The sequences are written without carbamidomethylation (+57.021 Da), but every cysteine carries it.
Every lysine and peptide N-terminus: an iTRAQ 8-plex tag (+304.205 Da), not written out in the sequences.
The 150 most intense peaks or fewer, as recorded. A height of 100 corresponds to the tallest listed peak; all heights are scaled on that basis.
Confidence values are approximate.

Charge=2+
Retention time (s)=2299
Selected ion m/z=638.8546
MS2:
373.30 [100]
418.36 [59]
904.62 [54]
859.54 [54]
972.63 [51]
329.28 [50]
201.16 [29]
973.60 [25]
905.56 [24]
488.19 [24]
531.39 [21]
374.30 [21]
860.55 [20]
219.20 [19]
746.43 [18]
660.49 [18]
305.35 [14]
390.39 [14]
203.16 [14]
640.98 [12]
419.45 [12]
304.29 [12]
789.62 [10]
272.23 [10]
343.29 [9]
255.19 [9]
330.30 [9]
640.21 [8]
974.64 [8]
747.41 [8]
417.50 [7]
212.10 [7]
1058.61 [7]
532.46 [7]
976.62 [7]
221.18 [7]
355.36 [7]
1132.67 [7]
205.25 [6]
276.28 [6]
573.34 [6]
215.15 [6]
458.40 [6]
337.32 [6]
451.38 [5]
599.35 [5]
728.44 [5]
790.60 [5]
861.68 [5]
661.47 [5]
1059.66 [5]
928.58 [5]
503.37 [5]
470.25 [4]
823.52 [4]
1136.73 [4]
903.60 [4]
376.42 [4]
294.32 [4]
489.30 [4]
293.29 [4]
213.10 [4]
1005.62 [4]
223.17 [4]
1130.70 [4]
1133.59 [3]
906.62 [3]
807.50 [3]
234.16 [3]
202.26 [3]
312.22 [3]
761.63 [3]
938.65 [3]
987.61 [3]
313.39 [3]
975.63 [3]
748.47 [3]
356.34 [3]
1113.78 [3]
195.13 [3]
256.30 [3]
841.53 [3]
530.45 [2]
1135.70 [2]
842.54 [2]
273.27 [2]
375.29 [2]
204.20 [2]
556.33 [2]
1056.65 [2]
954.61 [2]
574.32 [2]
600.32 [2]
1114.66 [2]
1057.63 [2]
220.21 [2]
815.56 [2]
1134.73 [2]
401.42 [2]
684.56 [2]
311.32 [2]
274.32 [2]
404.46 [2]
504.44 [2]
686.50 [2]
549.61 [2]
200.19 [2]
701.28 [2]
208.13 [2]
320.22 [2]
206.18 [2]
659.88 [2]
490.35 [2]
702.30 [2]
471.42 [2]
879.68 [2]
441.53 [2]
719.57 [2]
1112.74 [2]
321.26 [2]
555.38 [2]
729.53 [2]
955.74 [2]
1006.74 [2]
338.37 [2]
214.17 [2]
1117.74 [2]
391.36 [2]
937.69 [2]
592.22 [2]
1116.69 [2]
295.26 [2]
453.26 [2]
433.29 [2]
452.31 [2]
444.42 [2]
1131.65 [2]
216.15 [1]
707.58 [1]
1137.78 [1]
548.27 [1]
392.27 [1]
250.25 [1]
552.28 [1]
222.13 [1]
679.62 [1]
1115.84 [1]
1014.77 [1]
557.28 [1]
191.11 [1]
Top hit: LLEEDTPR
Probability correct: 0.99
PTMs: only the fixed ones
Theoretical neutral mass: 1275.6977 Da
Explained intensity: 47%
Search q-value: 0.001
Source protein: Supervillin (Svil, A0A8I6GFU3)
Location: 121-128
Neutral mass: 1275.695 Da
Order not fixed by the main ion series: P7-R8
Ions assigned: 373.30 y3, 418.36 b1, 904.62 b5, 859.54 y7, 905.56 b5+i, 488.19 y4, 531.39 b2, 374.30 y3+i, 860.55 y7+i, 746.43 y6, 660.49 b3, 390.39 a1, 419.45 b1+i, 789.62 b4, 272.23 y2, 255.19 y2-NH3, 747.41 y6+i, 532.46 b2+i, 599.35 y5-H2O, 728.44 y6-H2O, 790.60 b4+i, 661.47 b3+i, 489.30 y4+i, 1005.62 b6, 987.61 b6-H2O, 841.53 y7-H2O, 729.53 y6-H2O+i, 1006.74 b6+i

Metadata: Sample from Rattus rattus. The sample: material: INS-1E insulinoma cells; strain: INS-1E. Proteolysis was carried out with trypsin. Precursors were fragmented using CID; instrument: LTQ Orbitrap Velos. Fragment tolerance: 0.5 m/z.